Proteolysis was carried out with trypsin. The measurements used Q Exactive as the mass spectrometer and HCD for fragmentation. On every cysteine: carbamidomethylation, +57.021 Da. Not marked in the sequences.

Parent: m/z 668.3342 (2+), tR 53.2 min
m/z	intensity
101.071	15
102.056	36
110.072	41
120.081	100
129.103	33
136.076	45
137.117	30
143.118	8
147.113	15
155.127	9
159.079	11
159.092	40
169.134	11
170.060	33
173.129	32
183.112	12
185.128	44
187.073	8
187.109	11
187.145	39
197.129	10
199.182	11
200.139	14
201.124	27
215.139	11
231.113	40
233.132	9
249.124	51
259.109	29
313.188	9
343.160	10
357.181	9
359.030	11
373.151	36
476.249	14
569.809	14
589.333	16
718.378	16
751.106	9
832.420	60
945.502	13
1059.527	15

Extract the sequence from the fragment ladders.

The neutral mass calculated from the precursor m/z 668.3342 and charge 2+ is 1334.654 Da.

y ladder, starting at 19.018 for water plus a proton, read from the C-terminus:
y1 185.128: +166.110 = R(+10.01)
y2 313.188: +128.060 = Q
y3 476.249: +163.061 = Y
y4 589.333: +113.084 = L/I
y5 718.378: +129.045 = E
y6 832.420: +114.042 = N
y7 945.502: +113.082 = L/I
Remainder from the last y ion to MH+: 390.16 = an open gap

That gives [390.16 Da]LNELYQR(+10.01); these steps do not settle the rest. L is written for L/I.

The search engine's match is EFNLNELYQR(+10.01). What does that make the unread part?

EFN weighs 390.154, for the gap of 390.16.
The whole peptide comes to 1334.649 Da, against 1334.654 measured.

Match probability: 0.99
What each peak is: imm Q = 101.07 | a1 = 102.06 | imm F = 120.08 | imm Y = 136.08 | y1 = 185.13 | a2 = 249.12 | b2-H2O = 259.11 | y2 = 313.19 | b3-H2O = 373.15 | y3 = 476.25 | y4 = 589.33 | y5 = 718.38 | y6 = 832.42 | y7 = 945.50